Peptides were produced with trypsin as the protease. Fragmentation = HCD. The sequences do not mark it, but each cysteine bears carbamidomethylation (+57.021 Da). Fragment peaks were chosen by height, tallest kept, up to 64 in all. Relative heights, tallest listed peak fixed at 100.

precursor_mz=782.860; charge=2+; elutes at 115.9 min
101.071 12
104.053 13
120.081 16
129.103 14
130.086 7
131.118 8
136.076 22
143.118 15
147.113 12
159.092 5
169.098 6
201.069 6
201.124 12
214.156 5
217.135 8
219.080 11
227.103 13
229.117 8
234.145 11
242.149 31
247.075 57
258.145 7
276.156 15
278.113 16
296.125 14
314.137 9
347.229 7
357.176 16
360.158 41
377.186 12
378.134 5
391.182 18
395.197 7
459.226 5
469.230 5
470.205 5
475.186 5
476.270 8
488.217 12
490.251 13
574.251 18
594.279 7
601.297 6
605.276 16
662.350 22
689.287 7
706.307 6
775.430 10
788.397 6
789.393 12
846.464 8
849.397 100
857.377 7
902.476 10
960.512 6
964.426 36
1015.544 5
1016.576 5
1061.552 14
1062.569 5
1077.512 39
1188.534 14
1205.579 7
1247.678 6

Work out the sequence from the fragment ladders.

For precursor m/z 782.860 and charge 2+: neutral mass 1563.705 Da.

y series | from C-terminus | start H2O + H+ (19.018):
y1 147.113: +128.095 = K
y2 276.156: +129.043 = E
y3 391.182: +115.026 = D
y4 490.251: +99.069 = V
y5 605.276: +115.025 = D
y7 849.397: +244.121 = a gap, perhaps F + P, or L/I + M
y8 964.426: +115.029 = D
y9 1077.512: +113.086 = L/I
y10 1205.579: +128.067 = Q
Final y -> MH+: 359.13 = a gap that this step does not resolve

Series: b; read from: N-terminus; start: a proton (1.007):
b2 247.075: +246.068 = a gap, perhaps D + M
b3 360.158: +113.083 = L/I
b4 488.217: +128.059 = Q
b5 601.297: +113.080 = L/I

So far the sequence reads [246.068]LQLD[244.121]DVDEK, with masses in place of the unread parts. Any L could be I.

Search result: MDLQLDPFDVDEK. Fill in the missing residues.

246.068: MD, 246.067 by calculation
244.121: PF, 244.121 by calculation
Total: 1563.713 Da calculated, 1563.705 Da from the precursor.

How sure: 99%
Peak labels:
- immonium Q, 101.07
- immonium M, 104.05
- immonium F, 120.08
- y1-H2O, 129.10
- y1-NH3, 130.09
- y1, 147.11
- internal DL-CO, 201.12
- internal LQ-CO, 214.16
- a2, 219.08
- internal DL, 229.12
- internal LQ, 242.15
- b2, 247.08
- y2-H2O, 258.15
- y2, 276.16
- internal DLQ, 357.18
- b3, 360.16
- y3, 391.18
- internal PFDV, 459.23
- b4-H2O, 470.21
- internal DPFD, 475.19
- b4, 488.22
- y4, 490.25
- internal PFDVD, 574.25
- y10-H2O 2+, 594.28
- b5, 601.30
- y5, 605.28
- y7, 849.40
- y8, 964.43
- y9, 1077.51
- y10-NH3, 1188.53
- y10, 1205.58